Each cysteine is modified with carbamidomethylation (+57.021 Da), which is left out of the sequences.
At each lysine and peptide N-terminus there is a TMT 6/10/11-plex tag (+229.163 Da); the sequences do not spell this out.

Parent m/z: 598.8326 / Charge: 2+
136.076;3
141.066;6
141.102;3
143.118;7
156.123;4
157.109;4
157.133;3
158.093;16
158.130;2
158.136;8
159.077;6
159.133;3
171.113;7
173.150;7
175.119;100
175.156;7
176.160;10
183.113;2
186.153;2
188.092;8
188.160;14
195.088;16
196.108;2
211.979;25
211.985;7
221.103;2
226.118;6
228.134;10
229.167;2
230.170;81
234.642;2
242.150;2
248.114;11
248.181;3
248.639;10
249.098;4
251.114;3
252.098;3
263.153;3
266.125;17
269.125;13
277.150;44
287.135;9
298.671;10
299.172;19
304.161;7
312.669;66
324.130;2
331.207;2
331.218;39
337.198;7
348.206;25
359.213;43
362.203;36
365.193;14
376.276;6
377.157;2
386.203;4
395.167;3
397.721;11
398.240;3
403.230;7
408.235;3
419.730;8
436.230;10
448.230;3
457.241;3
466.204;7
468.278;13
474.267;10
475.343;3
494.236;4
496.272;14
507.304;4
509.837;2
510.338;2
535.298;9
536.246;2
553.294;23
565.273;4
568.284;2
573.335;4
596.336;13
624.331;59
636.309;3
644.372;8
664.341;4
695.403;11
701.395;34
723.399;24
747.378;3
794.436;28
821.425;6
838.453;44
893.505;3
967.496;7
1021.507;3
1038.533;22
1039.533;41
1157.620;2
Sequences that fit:
- EHGAVAVER 0.99
Modified residues: only the fixed ones; Theoretical neutral mass: 1195.6512 Da; Bond coverage: 8 of 8; Species: Mus musculus; Residues whose order the peaks leave open: none
Matched peaks: [(143.118, "internal AV-CO"), (157.109, "y1-H2O"), (158.093, "y1-NH3"), (171.113, "internal AV"), (175.119, "y1"), (195.088, "internal HG"), (228.134, "internal GAV"), (230.170, "whole tag"), (242.150, "internal AVA"), (266.125, "internal HGA"), (287.135, "y2-NH3"), (299.172, "internal GAVA"), (304.161, "y2"), (312.669, "b4^2+"), (331.218, "a1"), (359.213, "b1"), (362.203, "b5^2+"), (365.193, "internal HGAV"), (386.203, "y3-NH3"), (397.721, "b6^2+"), (403.230, "y3"), (419.730, "y8^2+"), (457.241, "y4-NH3"), (468.278, "a2"), (474.267, "y4"), (496.272, "b2"), (553.294, "b3"), (573.335, "y5"), (596.336, "a4"), (624.331, "b4"), (644.372, "y6"), (695.403, "a5"), (701.395, "y7"), (723.399, "b5"), (794.436, "b6"), (821.425, "y8-NH3"), (838.453, "y8"), (893.505, "b7")]

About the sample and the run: Taxon: Mus musculus. Liver lysed in urea/CHAPS buffer, desalted, TMT-10-plex labelled; nano-UPLC (C18, 150 min gradient) on Q Exactive HF; search against mouse UniProt in ProteomeDiscoverer 2.2. Experimental condition: material: liver. The protein sample was treated with trypsin for digestion. Spectrometer: Q Exactive HF.